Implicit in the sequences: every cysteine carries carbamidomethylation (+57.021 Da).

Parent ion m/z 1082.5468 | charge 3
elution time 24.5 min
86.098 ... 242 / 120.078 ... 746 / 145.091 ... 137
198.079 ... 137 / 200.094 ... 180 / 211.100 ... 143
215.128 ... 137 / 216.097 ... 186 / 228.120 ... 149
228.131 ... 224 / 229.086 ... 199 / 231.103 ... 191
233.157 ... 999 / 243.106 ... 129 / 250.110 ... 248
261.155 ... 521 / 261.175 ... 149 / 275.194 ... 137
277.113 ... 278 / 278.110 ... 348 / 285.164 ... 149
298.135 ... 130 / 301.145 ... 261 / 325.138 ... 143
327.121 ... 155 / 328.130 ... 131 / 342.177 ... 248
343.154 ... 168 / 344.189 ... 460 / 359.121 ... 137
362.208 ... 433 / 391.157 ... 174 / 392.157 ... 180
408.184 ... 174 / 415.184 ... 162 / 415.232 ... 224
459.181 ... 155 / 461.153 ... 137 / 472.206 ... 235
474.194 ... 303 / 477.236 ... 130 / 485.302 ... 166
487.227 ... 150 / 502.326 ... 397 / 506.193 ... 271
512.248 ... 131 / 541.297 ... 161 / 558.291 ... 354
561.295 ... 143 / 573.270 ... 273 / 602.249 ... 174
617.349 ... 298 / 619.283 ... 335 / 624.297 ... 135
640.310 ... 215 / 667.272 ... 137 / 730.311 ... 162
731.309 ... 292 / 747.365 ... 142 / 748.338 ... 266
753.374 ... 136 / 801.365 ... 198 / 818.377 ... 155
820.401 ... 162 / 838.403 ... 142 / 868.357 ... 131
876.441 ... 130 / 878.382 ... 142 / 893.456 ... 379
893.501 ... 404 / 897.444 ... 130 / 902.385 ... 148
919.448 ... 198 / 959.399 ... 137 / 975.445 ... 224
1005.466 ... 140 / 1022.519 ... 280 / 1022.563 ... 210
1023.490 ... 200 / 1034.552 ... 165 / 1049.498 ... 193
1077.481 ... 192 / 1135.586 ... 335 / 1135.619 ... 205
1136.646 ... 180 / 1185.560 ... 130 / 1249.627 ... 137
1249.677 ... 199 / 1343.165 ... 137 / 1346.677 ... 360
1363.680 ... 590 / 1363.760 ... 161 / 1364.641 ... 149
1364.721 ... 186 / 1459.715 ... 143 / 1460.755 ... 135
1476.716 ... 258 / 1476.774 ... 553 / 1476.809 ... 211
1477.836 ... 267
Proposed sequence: FLTAQNYNNIFENTVLNNLEFEDNLKK (0.90)
Modified residues: none | Cleavages seen: 12 of 26 | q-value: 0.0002 | Organism: Helicobacter pylori | Measured neutral mass: 3244.619 Da | Order taken from the database: F1-L2, A4-Q5, N6-Y7, N8-V15, F21-E22, N24-K27
Assignments:
immonium F: 120.08
y11+: 1363.68
y12+: 1476.77
b2+: 261.16
b3-H2O+: 344.19
b3+: 362.21
y4+: 502.33
y7+: 893.46
y11-NH3+: 1346.68
y9+: 1135.59
y5+: 617.35
y8+: 1022.52
internal-NYNN: 506.19
internal-TAQ: 301.15
immonium L/I: 86.10
b4-H2O+: 415.23
internal-FEN: 391.16
y4-NH3+: 485.30
b7-H2O+: 820.40
y12-NH3+: 1459.72
b5+: 561.30
b7+: 838.40
y8-NH3+: 1005.47
y10+: 1249.63
y22++: 1343.17
y7-NH3+: 876.44

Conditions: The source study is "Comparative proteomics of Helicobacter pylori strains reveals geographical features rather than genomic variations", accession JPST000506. The sample: organism: Helicobacter pylori. For digestion, trypsin was used.